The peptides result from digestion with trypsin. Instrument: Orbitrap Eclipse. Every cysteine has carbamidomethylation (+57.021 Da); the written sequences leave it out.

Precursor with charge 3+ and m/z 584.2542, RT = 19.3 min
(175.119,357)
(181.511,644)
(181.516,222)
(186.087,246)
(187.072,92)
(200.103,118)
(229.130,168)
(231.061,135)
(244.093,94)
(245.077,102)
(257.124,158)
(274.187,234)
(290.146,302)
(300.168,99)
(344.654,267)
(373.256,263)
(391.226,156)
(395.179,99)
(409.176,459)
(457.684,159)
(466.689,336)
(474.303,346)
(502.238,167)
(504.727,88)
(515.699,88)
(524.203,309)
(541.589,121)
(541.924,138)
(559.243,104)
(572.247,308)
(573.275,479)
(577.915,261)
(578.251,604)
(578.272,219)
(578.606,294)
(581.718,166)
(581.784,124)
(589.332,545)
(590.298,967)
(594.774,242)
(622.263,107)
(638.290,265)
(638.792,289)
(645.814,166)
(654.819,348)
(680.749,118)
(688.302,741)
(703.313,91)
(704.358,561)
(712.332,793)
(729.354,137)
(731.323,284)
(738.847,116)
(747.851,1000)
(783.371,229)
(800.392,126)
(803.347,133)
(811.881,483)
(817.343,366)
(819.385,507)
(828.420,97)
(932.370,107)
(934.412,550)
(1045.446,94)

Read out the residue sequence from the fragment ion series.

Converting the precursor at m/z 584.2542 (3+) to neutral mass gives 1749.741 Da.

From the C-terminus, the y series, with water plus one proton (19.018) as its origin:
y1 175.119: +156.101 = R
y2 274.187: +99.068 = V
y3 373.256: +99.069 = V
y4 474.303: +101.047 = T
y5 589.332: +115.029 = D
y6 704.358: +115.026 = D
y7 819.385: +115.027 = D
y8 934.412: +115.027 = D
The last y ion falls 816.34 short of MH+, which corresponds to residues not identified by this step

b series, read from the N-terminus, beginning at a proton (1.007):
b? 502.238: +501.231 = residues not identified by this step
b? 573.275: +71.037 = A
b? 688.302: +115.027 = D
b? 817.343: +129.041 = E
b? 932.370: +115.027 = D

What the steps support is <501.231>ADEDDDDTVVR; they leave the rest open.

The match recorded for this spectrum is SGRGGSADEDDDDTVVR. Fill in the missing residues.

501.231: SGRGGS, 501.230 by calculation
Calculated mass 1749.740 Da; observed 1749.741 Da.

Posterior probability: 0.99
Peaks accounted for: {"175.119": "y1", "274.187": "y2", "373.256": "y3", "474.303": "y4", "589.332": "y5", "704.358": "y6", "819.385": "y7", "934.412": "y8", "502.238": "b6", "573.275": "b7", "688.302": "b8", "344.654": "b8(2+)", "817.343": "b9", "409.176": "b9(2+)", "932.370": "b10", "466.689": "b10(2+)", "524.203": "b11(2+)", "581.718": "b12(2+)", "1045.446": "y9-H2O", "457.684": "b10-H2O(2+)", "680.749": "b14-H2O(2+)", "578.251": "p-H2O(3+)", "187.072": "int. AD", "231.061": "int. DD", "245.077": "int. DE"}